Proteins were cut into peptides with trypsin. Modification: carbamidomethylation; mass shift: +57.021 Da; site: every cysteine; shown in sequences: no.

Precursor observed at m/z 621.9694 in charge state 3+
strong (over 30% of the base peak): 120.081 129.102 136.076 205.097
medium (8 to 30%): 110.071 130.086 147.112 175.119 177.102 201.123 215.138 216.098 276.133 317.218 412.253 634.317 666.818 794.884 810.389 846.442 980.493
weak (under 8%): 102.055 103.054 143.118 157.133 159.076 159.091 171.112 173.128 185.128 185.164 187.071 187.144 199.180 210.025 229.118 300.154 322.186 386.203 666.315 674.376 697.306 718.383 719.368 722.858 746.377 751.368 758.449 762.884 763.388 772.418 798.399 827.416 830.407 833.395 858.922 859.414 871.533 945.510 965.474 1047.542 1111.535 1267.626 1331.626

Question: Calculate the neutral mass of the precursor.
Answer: First m/z − 1.00728, then × 3: 1862.886 Da.

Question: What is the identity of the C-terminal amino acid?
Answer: Lysine, written K.

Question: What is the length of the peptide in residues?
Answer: It contains 17 residues.

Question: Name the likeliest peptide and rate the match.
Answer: FGASGLGYFQM(ox)KEDGLK
Reliability: near certain

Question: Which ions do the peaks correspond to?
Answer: 147.112 y1; 317.218 y3; 1111.535 y9; 1331.626 y11; 666.315 y11++; 722.858 y12++; 751.368 y13++; 794.884 y14++; 830.407 y15++; 858.922 y16++; 205.097 b2; 276.133 b3; 129.102 y1-H2O; 130.086 y1-NH3; 772.418 y7-CH4SO; 1047.542 y9-CH4SO; 1267.626 y11-CH4SO; 634.317 y11-CH4SO++; 719.368 y13-CH4SO++; 762.884 y14-CH4SO++; 798.399 y15-CH4SO++; 177.102 a2; 143.118 int. GL-CO; 159.076 int. AS; 171.112 int. GL; 216.098 int. GAS; 102.055 imm E; 120.081 imm F; 136.076 imm Y; 666.818 y11++ isotope

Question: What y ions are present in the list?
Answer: y1, y3, y9, y11, y12, y13, y14, y15 and y16.

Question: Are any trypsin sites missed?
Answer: missed=1; after K12.

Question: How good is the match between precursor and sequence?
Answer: From the calculated m/z, 621.9697, an error of -0.5 ppm follows.